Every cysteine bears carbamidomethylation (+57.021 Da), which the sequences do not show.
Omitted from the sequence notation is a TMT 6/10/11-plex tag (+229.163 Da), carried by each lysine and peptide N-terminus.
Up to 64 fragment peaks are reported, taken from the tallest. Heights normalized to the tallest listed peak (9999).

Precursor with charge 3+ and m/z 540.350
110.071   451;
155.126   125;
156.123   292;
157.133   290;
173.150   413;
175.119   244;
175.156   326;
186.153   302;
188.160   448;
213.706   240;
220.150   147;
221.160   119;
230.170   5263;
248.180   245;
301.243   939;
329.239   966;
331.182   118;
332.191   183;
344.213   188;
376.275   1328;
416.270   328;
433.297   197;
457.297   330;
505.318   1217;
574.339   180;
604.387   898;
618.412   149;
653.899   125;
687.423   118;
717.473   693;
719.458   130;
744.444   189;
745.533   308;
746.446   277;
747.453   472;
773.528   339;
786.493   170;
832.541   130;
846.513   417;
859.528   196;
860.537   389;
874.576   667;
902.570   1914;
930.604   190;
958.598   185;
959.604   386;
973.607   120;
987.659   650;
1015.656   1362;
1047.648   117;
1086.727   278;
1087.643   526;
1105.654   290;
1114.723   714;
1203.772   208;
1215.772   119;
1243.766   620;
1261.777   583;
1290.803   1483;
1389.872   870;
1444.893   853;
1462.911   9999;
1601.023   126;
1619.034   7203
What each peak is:
- cleaved tag, 230.170
- a1, 301.243
- b1, 329.239
- y1, 376.275
- b2, 416.270
- y2, 505.318
- int(SKE), 574.339
- y3, 604.387
- int(SKEL), 687.423
- y4, 717.473
- a3, 745.533
- b3, 773.528
- y5, 846.513
- a4, 874.576
- b4, 902.570
- a5, 987.659
- b5, 1015.656
- a6, 1086.727
- b6, 1114.723
- y6, 1203.772
- a7, 1215.772
- b7, 1243.766
- y7, 1290.803
- precursor, 1619.034
Interpretation: VSKELVEK
Assignment confidence: confident
Mods: only the fixed ones
Chemical formula: C65[13C]12H134N13[15N]3O20
Monoisotopic mass: 1618.0274 Da
Bond coverage: 7 of 7
Source protein: Ribosome-binding protein 1 (RRBP1, Q9P2E9)
Protein positions: 834-841
Species: Homo sapiens
Residues whose order the peaks leave open: none

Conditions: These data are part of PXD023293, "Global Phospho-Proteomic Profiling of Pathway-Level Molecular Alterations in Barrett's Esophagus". The analysed material came from Homo sapiens. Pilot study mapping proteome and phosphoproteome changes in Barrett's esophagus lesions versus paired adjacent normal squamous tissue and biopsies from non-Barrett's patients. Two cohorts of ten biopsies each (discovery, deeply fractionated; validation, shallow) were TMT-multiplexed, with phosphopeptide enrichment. Conditions of this sample: material: esophageal biopsy; multiplexed: Barrett's esophagus, paired adjacent normal and non-Barrett's control biopsies. Peptides were produced with trypsin as the protease. Which instrument? Q Exactive HF-X. Peaks come from MaxQuant's processed lists, in which most multiply charged fragments are given as 1+.